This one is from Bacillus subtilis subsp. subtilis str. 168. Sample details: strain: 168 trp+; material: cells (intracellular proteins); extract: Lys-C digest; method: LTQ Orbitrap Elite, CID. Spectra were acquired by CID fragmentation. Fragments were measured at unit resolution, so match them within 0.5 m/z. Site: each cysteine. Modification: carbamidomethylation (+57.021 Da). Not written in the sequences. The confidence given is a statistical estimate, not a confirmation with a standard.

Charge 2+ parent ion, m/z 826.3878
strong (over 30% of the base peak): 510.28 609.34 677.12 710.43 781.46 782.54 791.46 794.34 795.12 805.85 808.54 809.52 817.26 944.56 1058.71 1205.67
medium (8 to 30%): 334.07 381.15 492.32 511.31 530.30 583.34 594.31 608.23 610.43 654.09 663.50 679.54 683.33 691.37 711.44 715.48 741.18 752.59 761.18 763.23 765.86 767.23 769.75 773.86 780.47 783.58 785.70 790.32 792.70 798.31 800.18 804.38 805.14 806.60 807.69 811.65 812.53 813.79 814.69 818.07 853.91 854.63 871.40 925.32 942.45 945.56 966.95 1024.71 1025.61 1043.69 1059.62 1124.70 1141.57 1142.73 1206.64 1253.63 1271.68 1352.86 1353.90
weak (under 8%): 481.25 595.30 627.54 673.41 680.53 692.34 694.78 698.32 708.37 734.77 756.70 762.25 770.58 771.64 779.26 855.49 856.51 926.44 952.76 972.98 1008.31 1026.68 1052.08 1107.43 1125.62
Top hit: IGEFM[Oxidation]NYATVESFK - almost certain, 99%
Modified residues: oxidation on M5
Elemental formula: C75H110N16O24S
Calculated mass: 1650.7600 Da
Precursor error: +0.7 ppm
Cleavages seen: 9 of 13
Protein: Post-transcriptional regulator ComN (comN, O32049)
Organism: Bacillus subtilis
Neutral mass: 1650.761 Da
Residues whose order the peaks leave open: I1-E3, S12-K14
Ions assigned:
mz,ion
381.15,y(3) +SFK
510.28,y(4) +E
609.34,y(5) +V
710.43,y(6) +T
781.46,y(7) +A
944.56,y(8) +Y
1058.71,y(9) +N
1205.67,y(10) +M[Oxidation]
677.12,y(11)(2+) +F
594.31,b(5)
708.37,b(6) +N
871.40,b(7) +Y
942.45,b(8) +A
1271.68,b(11) +TVE
492.32,y(4)-H2O
691.37,b(6)-NH3
925.32,b(8)-NH3
1253.63,b(11)-H2O
817.26,p-H2O(2+)
511.31,y(4) iso1
610.43,y(5) iso1
711.44,y(6) iso1
782.54,y(7) iso1
945.56,y(8) iso1
1059.62,y(9) iso1
1206.64,y(10) iso1